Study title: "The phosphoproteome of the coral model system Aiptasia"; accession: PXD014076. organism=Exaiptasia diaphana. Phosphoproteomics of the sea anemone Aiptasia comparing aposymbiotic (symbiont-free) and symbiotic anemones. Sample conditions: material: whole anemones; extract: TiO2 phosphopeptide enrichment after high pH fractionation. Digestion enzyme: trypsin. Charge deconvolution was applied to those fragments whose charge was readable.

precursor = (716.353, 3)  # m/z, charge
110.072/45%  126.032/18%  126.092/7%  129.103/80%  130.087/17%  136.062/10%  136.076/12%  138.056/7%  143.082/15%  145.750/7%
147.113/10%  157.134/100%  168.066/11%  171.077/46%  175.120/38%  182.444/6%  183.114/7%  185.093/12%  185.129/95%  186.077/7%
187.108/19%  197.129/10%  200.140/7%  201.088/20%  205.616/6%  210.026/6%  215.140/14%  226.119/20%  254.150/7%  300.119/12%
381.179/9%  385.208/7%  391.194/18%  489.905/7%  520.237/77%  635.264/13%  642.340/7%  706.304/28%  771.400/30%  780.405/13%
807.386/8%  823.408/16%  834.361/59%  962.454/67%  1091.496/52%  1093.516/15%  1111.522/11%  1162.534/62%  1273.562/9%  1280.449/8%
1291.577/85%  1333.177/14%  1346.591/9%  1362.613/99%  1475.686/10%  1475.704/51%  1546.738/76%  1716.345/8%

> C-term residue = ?
The residue is arginine (R).

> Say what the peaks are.
- a2, 157.134
- y1, 175.120
- b2, 185.129
- int SV, 187.108
- int AE, 201.088
- int ALAE, 385.208
- y3, 391.194
- y4, 520.237
- y5, 635.264
- y6, 706.304
- y15++, 823.408
- y7, 834.361
- y8, 962.454
- y9, 1091.496
- y10, 1162.534
- y11-H2O, 1273.562
- y11, 1291.577
- y12, 1362.613
- y13, 1475.704
- y14, 1546.738

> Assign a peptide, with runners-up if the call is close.
LAETSVALAEAEKQADESER
Certainty: 0.99
Next best: none

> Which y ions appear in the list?
y1, y3, y4, y5, y6, y7, y8, y9, y10, y11, y12, y13, y14 and y15.

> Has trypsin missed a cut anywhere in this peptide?
Yes: after K13 (1 in all).

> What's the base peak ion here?
Ion: a2. m/z: 157.134. Corresponds to the first 2 residues (LA), charge 1+, minus CO.